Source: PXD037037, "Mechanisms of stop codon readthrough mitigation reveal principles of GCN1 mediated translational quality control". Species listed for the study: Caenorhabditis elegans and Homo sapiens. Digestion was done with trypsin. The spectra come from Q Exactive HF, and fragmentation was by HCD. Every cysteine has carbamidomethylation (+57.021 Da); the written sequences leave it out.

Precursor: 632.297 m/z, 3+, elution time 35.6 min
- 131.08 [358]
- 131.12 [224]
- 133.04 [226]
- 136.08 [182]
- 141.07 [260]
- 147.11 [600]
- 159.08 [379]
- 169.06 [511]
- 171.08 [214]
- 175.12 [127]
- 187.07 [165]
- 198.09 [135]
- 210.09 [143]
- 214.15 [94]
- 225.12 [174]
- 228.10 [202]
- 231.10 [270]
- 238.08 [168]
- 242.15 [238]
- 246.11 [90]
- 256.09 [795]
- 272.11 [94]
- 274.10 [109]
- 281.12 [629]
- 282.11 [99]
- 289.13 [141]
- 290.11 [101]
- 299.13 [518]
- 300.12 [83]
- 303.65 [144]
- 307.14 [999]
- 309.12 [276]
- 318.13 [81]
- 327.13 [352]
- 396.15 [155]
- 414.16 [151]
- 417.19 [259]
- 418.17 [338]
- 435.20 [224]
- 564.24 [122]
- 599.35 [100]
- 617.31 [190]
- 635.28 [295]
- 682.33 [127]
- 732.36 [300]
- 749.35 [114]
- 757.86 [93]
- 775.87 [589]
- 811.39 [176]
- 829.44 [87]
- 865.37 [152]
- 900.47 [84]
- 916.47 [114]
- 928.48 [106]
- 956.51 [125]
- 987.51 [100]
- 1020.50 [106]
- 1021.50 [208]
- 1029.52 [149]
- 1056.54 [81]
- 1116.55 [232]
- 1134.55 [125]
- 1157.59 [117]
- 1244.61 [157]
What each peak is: 133.04 = immonium C(cam) | 147.11 = y1 | 159.08 = a2 | 169.06 = b2-H2O | 187.07 = b2 | 231.10 = int(TE) | 246.11 = a3 | 256.09 = b3-H2O | 274.10 = b3 | 289.13 = y2-H2O | 290.11 = y2-NH3 | 300.12 = int(STE-H2O) | 307.14 = y2 | 318.13 = int(STE) | 327.13 = b4-H2O | 414.16 = b5-H2O | 417.19 = y3-H2O | 418.17 = y3-NH3 | 435.20 = y3 | 564.24 = y4 | 617.31 = y10 2+ | 635.28 = y5 | 732.36 = y12 2+ | 775.87 = y13 2+ | 811.39 = y14 2+ | 865.37 = y7 | 1116.55 = y9-H2O | 1134.55 = y9
Peptide call: EGSASTEVLRTEAEQCK, near certain, 99%
PTMs: only the fixed ones
Intensity explained: 56%
Bond coverage: 12 of 16
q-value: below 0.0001
Species: Homo sapiens
Measured neutral mass: 1893.869 Da
Residues the ladder does not order: E1-G2, T6-E7, L9-R10, T11-E12